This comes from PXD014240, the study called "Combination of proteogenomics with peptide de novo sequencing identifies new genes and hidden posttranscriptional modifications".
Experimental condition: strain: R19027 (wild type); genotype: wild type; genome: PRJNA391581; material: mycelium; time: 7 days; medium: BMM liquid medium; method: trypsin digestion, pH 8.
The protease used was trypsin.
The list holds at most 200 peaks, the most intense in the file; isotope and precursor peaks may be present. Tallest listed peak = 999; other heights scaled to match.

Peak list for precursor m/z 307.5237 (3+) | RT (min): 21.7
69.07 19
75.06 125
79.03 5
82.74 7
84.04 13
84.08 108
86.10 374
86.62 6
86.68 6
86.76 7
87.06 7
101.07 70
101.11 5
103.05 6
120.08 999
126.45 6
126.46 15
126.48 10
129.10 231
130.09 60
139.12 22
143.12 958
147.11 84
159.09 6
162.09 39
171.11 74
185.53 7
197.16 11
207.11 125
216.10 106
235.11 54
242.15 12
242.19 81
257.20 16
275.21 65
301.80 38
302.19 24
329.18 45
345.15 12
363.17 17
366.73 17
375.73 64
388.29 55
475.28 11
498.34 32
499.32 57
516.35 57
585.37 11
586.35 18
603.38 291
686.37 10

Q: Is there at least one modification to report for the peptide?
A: None to report.

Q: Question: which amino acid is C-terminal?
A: Lysine, symbol K.

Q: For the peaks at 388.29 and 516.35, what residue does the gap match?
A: Measured gap 128.06 versus residue mass 128.06: a match to glutamine (Q).

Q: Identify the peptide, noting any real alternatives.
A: GIFSQLKK
ID confidence: high

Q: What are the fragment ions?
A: 84.04 imm Q-NH3, 84.08 imm K-NH3, 86.10 imm L/I, 101.07 imm Q, 101.11 imm K, 120.08 imm F, 129.10 y1-H2O, 130.09 y1-NH3, 143.12 a2, 147.11 y1, 171.11 b2, 207.11 int(FS-CO), 216.10 int(SQ), 235.11 int(FS), 242.19 int(LK), 257.20 y2-H2O, 275.21 y2, 302.19 y5(2+), 329.18 int(SQL), 345.15 int(FSQ-H2O), 363.17 int(FSQ), 366.73 y6-H2O(2+), 375.73 y6(2+), 388.29 y3, 499.32 y4-NH3, 516.35 y4, 585.37 y5-H2O, 586.35 y5-NH3, 603.38 y5

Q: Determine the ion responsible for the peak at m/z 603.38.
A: The ion observed at m/z 603.38 is y5. It represents the last 5 residues (SQLKK), charge 1+.

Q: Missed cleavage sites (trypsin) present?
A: Count: 1. Location: after K7.

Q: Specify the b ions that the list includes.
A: b2.

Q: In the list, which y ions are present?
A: y1, y2, y3, y4, y5 and y6.